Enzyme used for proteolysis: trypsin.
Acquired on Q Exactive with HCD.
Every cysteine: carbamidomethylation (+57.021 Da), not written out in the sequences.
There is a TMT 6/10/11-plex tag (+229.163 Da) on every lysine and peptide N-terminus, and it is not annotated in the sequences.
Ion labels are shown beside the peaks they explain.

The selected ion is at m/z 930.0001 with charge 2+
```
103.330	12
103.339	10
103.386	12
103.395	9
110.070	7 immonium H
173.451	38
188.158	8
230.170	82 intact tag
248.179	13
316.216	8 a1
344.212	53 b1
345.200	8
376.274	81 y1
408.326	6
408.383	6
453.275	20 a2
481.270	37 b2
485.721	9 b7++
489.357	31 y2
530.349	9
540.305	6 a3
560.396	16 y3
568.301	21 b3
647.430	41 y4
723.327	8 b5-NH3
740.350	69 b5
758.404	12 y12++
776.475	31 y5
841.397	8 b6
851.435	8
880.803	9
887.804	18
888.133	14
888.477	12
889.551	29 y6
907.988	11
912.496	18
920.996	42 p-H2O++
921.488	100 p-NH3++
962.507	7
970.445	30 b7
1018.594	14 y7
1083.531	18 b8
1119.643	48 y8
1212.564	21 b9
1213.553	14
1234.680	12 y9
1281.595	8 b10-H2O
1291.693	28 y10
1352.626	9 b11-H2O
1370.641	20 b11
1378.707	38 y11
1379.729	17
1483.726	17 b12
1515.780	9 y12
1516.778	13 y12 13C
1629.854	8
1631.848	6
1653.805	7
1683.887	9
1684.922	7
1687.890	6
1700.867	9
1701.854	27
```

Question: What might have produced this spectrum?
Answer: NHSGDTEIESAIK
Estimated confidence: very high
Also possible: -